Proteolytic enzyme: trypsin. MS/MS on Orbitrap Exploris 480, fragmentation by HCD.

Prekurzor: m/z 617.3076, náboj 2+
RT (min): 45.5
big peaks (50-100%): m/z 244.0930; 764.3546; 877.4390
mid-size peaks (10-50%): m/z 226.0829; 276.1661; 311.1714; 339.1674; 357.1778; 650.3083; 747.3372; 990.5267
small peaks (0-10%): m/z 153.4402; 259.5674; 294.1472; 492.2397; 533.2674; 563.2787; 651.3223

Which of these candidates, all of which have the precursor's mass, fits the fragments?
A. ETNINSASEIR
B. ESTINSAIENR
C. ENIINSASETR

Answer: C (ENIINSASETR). How many b and y ions does each candidate match? 0 for A, 0 for B and 9 for C.

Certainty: 0.99
Fragment ions: 226.0829 b2-H2O | 244.0930 b2 | 276.1661 y2 | 339.1674 b3-H2O | 357.1778 b3 | 492.2397 y4 | 563.2787 y5 | 650.3083 y6 | 764.3546 y7 | 877.4390 y8 | 990.5267 y9